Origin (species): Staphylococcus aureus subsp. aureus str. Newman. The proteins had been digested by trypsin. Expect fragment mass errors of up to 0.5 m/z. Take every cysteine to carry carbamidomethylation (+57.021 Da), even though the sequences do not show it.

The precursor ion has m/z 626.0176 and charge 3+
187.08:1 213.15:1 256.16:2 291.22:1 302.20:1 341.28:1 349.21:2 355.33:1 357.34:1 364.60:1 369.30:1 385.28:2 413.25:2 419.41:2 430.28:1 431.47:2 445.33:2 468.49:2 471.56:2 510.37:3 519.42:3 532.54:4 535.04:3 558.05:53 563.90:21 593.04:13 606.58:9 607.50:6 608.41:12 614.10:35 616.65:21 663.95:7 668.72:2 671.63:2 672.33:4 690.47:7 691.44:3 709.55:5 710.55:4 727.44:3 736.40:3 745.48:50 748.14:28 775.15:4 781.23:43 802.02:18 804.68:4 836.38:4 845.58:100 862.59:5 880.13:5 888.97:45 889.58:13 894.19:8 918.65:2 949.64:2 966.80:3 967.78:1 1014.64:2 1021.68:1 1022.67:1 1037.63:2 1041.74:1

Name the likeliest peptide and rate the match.
VSSIYDHLVK[Label:13C(6)15N(2)]EESLIK[Label:13C(6)15N(2)] 99%

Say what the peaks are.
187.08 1 none
213.15 1 none
256.16 2 none
291.22 1 none
302.20 1 none
341.28 1 none
349.21 2 none
355.33 1 none
357.34 1 none
364.60 1 none
369.30 1 none
385.28 2 none
413.25 2 none
419.41 2 none
430.28 1 none
431.47 2 none
445.33 2 none
468.49 2 y(4)
471.56 2 none
510.37 3 none
519.42 3 none
532.54 4 none
535.04 3 none
558.05 53 none
563.90 21 y(14)+++
593.04 13 y(15)+++
606.58 9 y(10)++
607.50 6 none
608.41 12 none
614.10 35 none
616.65 21 none
663.95 7 y(11)++
668.72 2 none
671.63 2 none
672.33 4 none
690.47 7 none
691.44 3 none
709.55 5 none
710.55 4 none
727.44 3 none
736.40 3 y(12)-H2O++
745.48 50 y(12)++
748.14 28 b(13)++
775.15 4 none
781.23 43 none
802.02 18 y(13)++
804.68 4 none
836.38 4 none
845.58 100 y(14)++
862.59 5 y(7)
880.13 5 y(15)-H2O++
888.97 45 y(15)++
889.58 13 none
894.19 8 none
918.65 2 none
949.64 2 none
966.80 3 none
967.78 1 none
1014.64 2 none
1021.68 1 none
1022.67 1 none
1037.63 2 none
1041.74 1 none

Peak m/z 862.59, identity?
The ion observed at m/z 862.59 is y(7). It represents the last 7 residues (KEESLIK), charge 1+.

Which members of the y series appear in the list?
y4, y7, y10, y11, y12, y13, y14 and y15.